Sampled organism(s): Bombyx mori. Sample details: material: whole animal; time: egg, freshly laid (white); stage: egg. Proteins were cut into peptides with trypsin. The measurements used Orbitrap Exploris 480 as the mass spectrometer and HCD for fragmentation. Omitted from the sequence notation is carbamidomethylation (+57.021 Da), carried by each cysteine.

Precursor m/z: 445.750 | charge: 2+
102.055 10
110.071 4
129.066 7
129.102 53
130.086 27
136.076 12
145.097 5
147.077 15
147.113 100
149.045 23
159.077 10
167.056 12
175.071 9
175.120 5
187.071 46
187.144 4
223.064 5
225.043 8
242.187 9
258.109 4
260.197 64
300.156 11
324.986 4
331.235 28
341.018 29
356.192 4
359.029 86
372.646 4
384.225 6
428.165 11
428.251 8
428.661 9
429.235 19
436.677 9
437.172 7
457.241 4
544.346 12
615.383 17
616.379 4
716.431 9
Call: SSTAANVIK
Confidence: firm, 99%
Runners-up: -
Formula: C37H67N11O14 | Calculated mass: 889.4869 Da | Intensity explained: 45% | Bond coverage: 5 of 8 | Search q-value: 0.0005 | Species: Bombyx mori | Precursor neutral mass: 889.485 Da | Order taken from the database: A5-V7
Interpreted peaks: y1-H2O at 129.102 | y1-NH3 at 130.086 | a2 at 147.077 | y1 at 147.113 | b2 at 175.071 | y2-H2O at 242.187 | b3-H2O at 258.109 | y2 at 260.197 | AANV internal at 356.192 | y5 at 544.346 | y6 at 615.383 | y7 at 716.431